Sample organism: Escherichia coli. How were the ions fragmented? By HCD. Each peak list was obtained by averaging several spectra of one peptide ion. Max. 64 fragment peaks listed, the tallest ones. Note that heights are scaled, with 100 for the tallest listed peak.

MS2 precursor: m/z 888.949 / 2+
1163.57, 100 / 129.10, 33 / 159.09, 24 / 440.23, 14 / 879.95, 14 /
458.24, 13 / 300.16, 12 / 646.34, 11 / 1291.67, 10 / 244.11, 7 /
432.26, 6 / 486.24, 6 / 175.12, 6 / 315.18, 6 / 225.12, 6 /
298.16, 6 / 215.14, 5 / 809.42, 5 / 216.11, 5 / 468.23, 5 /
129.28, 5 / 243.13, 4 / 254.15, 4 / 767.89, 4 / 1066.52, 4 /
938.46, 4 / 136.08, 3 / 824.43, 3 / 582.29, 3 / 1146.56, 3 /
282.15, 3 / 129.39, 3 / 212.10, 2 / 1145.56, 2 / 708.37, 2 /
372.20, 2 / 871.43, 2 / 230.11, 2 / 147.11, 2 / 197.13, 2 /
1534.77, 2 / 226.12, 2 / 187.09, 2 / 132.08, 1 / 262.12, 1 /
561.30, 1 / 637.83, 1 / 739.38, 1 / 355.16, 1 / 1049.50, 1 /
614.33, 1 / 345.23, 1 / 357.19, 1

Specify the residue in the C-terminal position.
Arginine, written R.

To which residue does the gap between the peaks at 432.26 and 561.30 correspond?
The gap equals 129.04 and corresponds to glutamate (E), which has a residue mass of 129.04.

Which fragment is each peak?
175.12 [y1], 345.23 [y3], 432.26 [y4], 561.30 [y5], 708.37 [y6], 809.42 [y7], 938.46 [y8], 1066.52 [y9], 1163.57 [y10], 582.29 [y10^2], 1291.67 [y11], 646.34 [y11^2], 739.38 [y12^2], 1534.77 [y13], 767.89 [y13^2], 824.43 [y14^2], 243.13 [b2], 300.16 [b3], 486.24 [b4], 614.33 [b5], 1049.50 [y9-NH3], 1145.56 [y10-H2O], 1146.56 [y10-NH3], 637.83 [y11-NH3^2], 225.12 [b2-H2O], 282.15 [b3-H2O], 468.23 [b4-H2O], 215.14 [a2], 458.24 [a4], 879.95 [p-H2O^2], 216.11 [int(GW-CO)], 226.12 [int(PQ)], 244.11 [int(GW)], 315.18 [int(WK)], 355.16 [int(PQE)], 357.19 [int(LGW)], 372.20 [int(GWK)], 159.09 [immonium W]

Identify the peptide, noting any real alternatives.
1. ELGWKPQETFESGIR: confident

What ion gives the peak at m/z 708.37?
Assignment for m/z 708.37: y6, i.e. the last 6 residues (FESGIR), charge 1+.

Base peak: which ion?
The peak at m/z 1163.57 is assigned to y10, which represents the last 10 residues (PQETFESGIR), charge 1+.

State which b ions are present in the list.
b2, b3, b4 and b5.